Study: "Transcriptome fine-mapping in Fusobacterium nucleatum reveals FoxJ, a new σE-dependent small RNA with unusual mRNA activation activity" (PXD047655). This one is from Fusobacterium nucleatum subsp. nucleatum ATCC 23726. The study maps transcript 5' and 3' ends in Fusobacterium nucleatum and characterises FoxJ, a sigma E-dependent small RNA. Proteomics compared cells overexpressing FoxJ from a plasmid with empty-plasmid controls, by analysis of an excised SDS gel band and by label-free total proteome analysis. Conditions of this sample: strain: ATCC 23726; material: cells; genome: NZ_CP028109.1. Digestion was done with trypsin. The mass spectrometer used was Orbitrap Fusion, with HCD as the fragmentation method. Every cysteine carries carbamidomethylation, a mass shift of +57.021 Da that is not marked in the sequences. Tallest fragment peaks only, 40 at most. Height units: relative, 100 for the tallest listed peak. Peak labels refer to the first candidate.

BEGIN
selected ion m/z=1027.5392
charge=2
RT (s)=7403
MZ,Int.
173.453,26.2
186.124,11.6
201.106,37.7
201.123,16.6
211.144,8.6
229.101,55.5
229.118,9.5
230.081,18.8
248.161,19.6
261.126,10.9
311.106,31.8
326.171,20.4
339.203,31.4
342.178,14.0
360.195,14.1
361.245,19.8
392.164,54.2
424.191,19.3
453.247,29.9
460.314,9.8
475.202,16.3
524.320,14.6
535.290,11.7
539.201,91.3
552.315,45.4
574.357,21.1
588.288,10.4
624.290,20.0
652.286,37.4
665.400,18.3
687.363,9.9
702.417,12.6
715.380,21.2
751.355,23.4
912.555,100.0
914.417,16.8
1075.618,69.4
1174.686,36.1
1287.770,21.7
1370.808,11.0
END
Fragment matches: 248.161 (y2); 361.245 (y3); 460.314 (y4); 574.357 (y5); 702.417 (y6); 912.555 (y8); 1075.618 (y9); 1174.686 (y10); 1287.770 (y11); 229.118 (b2); 326.171 (b3); 1370.808 (y12-CH4SO); 201.123 (a2); 339.203 (PLQ internal); 342.178 (QNV internal); 360.195 (M(ox)IV internal); 392.164 (PMY internal); 424.191 (YM(ox)I internal); 453.247 (PLQN internal); 539.201 (PMYM(ox) internal); 552.315 (PLQNV internal); 652.286 (PMYM(ox)I internal); 665.400 (PLQNVI internal); 751.355 (PMYM(ox)IV internal)
Proposed peptides:
1) DIPMYM(ox)IVYPLQNVITK: 0.85
2) DIPM(ox)YMIVYPLQNVITK: 0.10
Positional isomers that this scan does not fully resolve.
Modifications: oxidation on M6; Chemical formula: C95H152N20O26S2; Calculated monoisotopic mass: 2053.0628 Da; Cleavages seen: 11 of 16; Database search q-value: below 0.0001; Protein: ABC transporter, substrate-binding protein, family 5 (oppA3, D5RBV3); Location: 472-488; Species: Fusobacterium nucleatum; Residues the ladder does not order: D1-I2, M4-M6, P10-L11, T16-K17